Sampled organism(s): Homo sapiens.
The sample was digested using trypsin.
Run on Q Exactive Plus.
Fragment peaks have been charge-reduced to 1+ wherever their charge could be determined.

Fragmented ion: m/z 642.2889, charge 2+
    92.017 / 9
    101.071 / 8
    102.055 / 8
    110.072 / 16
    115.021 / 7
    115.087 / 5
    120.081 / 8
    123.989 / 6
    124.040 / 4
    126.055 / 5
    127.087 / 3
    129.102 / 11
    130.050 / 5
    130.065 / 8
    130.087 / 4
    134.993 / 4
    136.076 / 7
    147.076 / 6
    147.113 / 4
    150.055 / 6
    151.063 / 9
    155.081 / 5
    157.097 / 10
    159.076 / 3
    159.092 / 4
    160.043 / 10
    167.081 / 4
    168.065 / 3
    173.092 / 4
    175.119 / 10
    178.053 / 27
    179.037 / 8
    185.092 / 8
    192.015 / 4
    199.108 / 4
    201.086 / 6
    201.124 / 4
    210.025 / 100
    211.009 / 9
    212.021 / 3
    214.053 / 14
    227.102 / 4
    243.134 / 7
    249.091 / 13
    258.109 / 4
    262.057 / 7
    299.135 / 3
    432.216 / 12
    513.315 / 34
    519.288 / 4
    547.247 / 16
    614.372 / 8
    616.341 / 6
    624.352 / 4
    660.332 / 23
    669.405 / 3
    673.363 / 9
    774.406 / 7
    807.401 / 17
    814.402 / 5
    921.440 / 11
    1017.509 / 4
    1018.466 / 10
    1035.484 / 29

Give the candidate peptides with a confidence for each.
TM[+15.9949]NNFLDREQ
Assignment confidence: 99%
Alternative assignments: none

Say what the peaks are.
  101.07 imm Q
  102.06 imm E
  120.08 imm F
  130.05 y1-NH3
  147.08 y1
  185.09 b2-CH4SO
  249.09 b2
  258.11 y2-H2O
  299.14 b3-CH4SO
  432.22 y3
  547.25 y4
  660.33 y5
  807.40 y6
  921.44 y7
  1018.47 y8-NH3
  1035.48 y8

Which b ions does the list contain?
b2.

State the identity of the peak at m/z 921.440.
At m/z 921.440: y7, corresponding to the last 7 residues (NFLDREQ), charge 1+.

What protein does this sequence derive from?
Desmoglein-1 (DSG1, Q02413), residues 220 to 229.

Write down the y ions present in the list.
y1, y3, y4, y5, y6, y7 and y8.